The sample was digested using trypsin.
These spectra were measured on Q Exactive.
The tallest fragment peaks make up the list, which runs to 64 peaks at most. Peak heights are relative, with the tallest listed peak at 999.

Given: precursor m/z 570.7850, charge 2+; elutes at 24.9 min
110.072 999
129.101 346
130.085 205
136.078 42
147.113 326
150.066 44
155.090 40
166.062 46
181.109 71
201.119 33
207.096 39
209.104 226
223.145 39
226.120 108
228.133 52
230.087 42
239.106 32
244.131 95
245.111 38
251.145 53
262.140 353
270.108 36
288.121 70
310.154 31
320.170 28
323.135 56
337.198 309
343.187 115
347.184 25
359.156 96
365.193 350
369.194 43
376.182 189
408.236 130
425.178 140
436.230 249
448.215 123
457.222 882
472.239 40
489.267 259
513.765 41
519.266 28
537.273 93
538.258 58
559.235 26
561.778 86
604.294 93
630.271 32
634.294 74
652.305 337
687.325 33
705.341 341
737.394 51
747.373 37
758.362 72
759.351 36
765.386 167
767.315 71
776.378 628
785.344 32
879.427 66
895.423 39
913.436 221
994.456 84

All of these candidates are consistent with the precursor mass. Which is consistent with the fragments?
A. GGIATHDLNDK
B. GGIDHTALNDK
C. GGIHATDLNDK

C
b and y ions matched to peaks: 14 for A, 12 for B and 18 for C.

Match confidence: almost certain, 99%
Interpreted peaks: 110.072 -> immonium H, 457.222 -> y8++, 776.378 -> y7, 262.140 -> y2, 365.193 -> b4, 129.101 -> y1-H2O, 705.341 -> y6, 652.305 -> b7, 147.113 -> y1, 337.198 -> a4, 489.267 -> y4, 436.230 -> b5, 209.104 -> internal HA, 913.436 -> y8, 130.085 -> y1-NH3, 376.182 -> y3, 765.386 -> b8, 425.178 -> internal HATD, 408.236 -> a5, 448.215 -> y8-H2O++, 359.156 -> y3-NH3, 244.131 -> y2-H2O, 537.273 -> b6, 604.294 -> y5, 561.778 -> p-H2O++, 994.456 -> b10, 634.294 -> b7-H2O, 758.362 -> y7-H2O, 181.109 -> internal HA-CO, 288.121 -> internal ATD, 879.427 -> b9, 228.133 -> b3, 737.394 -> a8, 513.765 -> y9++, 472.239 -> y4-NH3, 895.423 -> y8-H2O, 245.111 -> y2-NH3, 747.373 -> b8-H2O, 270.108 -> internal ATD-H2O, 759.351 -> y7-NH3, 687.325 -> y6-H2O, 519.266 -> b6-H2O, 347.184 -> b4-H2O